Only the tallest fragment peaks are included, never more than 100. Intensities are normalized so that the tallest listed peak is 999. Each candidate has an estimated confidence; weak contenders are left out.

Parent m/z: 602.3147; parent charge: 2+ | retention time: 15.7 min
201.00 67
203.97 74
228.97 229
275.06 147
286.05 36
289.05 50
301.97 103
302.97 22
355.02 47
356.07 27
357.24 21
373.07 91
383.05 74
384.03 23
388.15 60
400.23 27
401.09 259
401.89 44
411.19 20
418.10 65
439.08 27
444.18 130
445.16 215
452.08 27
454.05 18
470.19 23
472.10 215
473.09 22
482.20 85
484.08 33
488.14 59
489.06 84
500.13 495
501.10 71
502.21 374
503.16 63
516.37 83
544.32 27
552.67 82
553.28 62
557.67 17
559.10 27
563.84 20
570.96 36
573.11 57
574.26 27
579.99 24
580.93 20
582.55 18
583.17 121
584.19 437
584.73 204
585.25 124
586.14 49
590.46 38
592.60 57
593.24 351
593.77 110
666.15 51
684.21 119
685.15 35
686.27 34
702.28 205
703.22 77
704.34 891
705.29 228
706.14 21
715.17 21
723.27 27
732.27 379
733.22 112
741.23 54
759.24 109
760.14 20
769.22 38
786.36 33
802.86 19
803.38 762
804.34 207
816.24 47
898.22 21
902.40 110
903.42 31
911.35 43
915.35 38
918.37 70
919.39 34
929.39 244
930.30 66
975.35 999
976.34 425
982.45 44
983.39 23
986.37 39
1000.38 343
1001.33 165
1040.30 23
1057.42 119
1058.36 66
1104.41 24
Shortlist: {"MPGESLSRAGAK": "doubtful"}
Precursor neutral mass: 1202.615 Da
Identified fragments: {"y3": 275.06, "y5": 502.21, "y9": 918.37, "y10": 975.35, "b2": 228.97, "b3": 286.05, "b9": 929.39, "b10": 986.37, "b11": 1057.42, "b5-18": 484.08, "b7-18": 684.21, "b9-18": 911.35, "b11-17": 1040.30, "y7 or b7": 702.28, "parent-18^2+": 593.24, "y5 isotope": 503.16, "b7-18 isotope": 685.15, "y9 isotope": 919.39, "b9 isotope": 930.30, "y10 isotope": 976.34, "b11 isotope": 1058.36}

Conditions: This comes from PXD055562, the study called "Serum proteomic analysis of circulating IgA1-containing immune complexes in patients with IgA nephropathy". The specimen is from Homo sapiens. Sample conditions: material: blood serum; extract: monomeric IgA1 fraction. Proteins were proteolysed with trypsin. What were the spectra measured on? LTQ Orbitrap Velos. Low-resolution MS/MS; allow 0.5 m/z on fragment masses.